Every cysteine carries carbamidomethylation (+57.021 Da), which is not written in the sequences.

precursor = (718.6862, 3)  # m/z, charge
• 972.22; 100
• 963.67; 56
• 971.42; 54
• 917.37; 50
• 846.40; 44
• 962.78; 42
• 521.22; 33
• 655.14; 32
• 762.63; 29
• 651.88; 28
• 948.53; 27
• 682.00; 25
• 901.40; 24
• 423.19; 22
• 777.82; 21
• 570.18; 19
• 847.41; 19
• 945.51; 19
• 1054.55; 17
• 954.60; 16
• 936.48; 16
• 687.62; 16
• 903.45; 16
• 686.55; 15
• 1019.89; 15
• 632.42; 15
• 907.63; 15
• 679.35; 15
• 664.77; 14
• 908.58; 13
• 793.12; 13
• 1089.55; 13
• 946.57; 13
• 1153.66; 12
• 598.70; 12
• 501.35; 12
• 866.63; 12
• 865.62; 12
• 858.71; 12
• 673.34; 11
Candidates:
  VISN(deam)HTVLAENEEFFFEK, likely
Assigned peaks:
y3: 423.19
y4: 570.18
b12(2+): 655.14
b14(2+) or y13-H2O(2+): 793.12
y6: 846.40
b8: 865.62
b15(2+): 866.63
b9: 936.48
y16(2+): 971.42
y8: 1089.55

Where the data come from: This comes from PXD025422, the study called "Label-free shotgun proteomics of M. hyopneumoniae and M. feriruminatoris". Species listed for the study: Mesomycoplasma hyopneumoniae 232 and Mycoplasma feriruminatoris. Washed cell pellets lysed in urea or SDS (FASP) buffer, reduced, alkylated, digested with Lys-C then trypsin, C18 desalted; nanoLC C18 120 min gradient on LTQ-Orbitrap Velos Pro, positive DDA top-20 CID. The digestion used trypsin. The peptide ions were fragmented by CID; the mass spectrometer was LTQ Orbitrap Velos. The fragment scans are low resolution (about ±0.5 m/z).